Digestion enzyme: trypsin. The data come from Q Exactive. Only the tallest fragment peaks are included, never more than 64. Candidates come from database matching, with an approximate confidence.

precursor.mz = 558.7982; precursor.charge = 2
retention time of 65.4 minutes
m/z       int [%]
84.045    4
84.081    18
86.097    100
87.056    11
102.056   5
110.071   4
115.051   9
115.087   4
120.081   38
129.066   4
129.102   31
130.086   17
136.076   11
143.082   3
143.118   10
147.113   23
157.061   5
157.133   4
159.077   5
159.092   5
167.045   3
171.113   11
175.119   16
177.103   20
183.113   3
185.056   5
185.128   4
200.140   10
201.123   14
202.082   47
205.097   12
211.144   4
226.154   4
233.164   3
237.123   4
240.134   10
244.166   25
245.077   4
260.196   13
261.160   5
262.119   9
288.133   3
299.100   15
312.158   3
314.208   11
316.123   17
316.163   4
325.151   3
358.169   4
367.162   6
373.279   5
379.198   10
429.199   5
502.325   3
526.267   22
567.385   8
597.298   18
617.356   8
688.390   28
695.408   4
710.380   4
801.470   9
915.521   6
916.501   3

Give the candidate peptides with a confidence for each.
* SNNLADELLK - 99%

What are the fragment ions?
84.045 immonium E-H2O; 84.081 immonium K-NH3; 86.097 immonium L/I; 87.056 immonium N; 102.056 immonium E; 129.102 y1-H2O+; 130.086 y1-NH3+; 147.113 y1+; 157.133 int(LA-CO); 185.056 b2-NH3+; 185.128 int(LA); 202.082 b2+; 245.077 int(DE); 260.196 y2+; 288.133 a3+; 299.100 b3-NH3+; 316.123 b3+; 373.279 y3+; 429.199 int(LADE); 502.325 y4+; 617.356 y5+; 688.390 y6+; 801.470 y7+; 915.521 y8+

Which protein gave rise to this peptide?
Putative plasmid maintenance system antidote protein, XRE family (Pden_3332, A1B7B2), residues 115 to 124.

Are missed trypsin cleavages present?
Missed cleavages: none.

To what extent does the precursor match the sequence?
Against the calculated m/z of 558.7984, the error is -0.4 ppm.